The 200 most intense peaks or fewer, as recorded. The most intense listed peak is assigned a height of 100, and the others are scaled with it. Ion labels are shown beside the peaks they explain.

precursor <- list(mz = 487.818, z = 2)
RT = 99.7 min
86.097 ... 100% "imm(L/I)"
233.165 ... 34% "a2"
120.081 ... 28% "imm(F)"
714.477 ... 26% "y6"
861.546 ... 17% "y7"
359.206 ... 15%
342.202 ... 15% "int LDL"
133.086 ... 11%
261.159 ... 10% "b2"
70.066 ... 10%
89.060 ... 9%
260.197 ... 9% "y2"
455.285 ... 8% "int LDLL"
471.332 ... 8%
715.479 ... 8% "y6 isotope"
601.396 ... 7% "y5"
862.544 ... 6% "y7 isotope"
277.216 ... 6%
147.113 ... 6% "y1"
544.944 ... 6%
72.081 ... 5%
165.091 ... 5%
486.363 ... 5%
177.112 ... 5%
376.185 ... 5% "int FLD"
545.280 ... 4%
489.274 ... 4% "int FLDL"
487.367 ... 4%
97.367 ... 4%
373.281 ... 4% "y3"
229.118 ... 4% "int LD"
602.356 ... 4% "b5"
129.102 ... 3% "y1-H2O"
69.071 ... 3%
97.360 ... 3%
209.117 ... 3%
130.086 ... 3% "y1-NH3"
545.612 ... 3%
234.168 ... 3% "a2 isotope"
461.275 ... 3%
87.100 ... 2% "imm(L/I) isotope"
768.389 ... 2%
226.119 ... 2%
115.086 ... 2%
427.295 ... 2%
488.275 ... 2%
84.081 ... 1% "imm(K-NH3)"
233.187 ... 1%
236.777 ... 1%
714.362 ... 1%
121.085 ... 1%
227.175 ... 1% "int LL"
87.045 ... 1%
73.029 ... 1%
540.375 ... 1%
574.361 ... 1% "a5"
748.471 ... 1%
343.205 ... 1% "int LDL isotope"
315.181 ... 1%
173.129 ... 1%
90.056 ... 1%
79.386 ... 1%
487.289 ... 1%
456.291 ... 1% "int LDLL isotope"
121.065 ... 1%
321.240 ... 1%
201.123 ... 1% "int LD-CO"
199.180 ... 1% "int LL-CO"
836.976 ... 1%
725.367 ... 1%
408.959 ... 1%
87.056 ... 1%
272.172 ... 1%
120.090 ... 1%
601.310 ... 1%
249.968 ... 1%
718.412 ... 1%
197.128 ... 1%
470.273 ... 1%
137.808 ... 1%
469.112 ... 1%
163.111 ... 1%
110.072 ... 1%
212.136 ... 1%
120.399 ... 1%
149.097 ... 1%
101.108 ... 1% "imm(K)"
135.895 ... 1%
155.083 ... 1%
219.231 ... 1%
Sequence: IFLDLLLK [99%]
Modifications: none; Chemical formula: C49H83N9O11; Matched intensity: 67%; Bond coverage: 6 of 7; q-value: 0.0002; From protein: Bifunctional uridylyltransferase/uridylyl-removing enzyme (glnD, A1B928); Residues: 451-458; Precursor neutral mass: 973.621 Da

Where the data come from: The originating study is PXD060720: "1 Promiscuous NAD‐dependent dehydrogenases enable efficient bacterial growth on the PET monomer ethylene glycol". The sample was taken from Paracoccus denitrificans SD1. The sample: material: cells. Protein digestion was performed with trypsin. Instrument = Orbitrap Exploris 480; fragmentation = HCD.